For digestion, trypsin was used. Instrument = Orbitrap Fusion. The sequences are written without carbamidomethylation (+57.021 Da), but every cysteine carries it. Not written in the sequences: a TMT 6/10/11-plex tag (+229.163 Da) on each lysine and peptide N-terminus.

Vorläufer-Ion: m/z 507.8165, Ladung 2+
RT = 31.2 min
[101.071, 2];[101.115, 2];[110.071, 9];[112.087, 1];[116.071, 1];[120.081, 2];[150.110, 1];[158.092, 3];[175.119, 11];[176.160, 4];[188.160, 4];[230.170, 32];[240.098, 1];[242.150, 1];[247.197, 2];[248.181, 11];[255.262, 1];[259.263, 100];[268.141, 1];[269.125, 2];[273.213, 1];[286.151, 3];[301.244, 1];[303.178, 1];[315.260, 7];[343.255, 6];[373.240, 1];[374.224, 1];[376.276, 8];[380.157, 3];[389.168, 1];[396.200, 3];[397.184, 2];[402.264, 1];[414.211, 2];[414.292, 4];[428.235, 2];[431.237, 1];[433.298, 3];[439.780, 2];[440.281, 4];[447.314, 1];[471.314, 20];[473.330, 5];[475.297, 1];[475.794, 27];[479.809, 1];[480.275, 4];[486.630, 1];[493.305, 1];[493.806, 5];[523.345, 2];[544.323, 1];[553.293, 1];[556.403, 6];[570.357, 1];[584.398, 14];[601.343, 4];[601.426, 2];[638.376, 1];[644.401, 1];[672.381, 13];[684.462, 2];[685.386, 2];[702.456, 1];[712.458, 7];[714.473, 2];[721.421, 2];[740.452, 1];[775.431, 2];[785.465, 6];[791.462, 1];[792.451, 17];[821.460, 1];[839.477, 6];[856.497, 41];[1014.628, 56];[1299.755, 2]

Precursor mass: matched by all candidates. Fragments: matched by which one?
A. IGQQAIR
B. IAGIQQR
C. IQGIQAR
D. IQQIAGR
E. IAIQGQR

IAGIQQR (B). The b and y ion matches total 3 for A, 11 for B, 5 for C, 7 for D and 7 for E.

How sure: 99%
Peak assignments: y(1) (175.119) | y(2) (303.178) | y(3) (431.237) | y(4) (544.323) | y(5) (601.343) | y(6) (672.381) | b(1) (343.255) | b(2) (414.292) | b(3) (471.314) | b(4) (584.398) | b(5) (712.458) | y(1)-17 (158.092) | y(2)-17 (286.151) | y(3)-17 (414.211) | a(1) (315.260) | a(4) (556.403) | a(5) (684.462) | p (1014.628) | immonium Q (101.071) | immonium R-17 (112.087) | intact tag (230.170)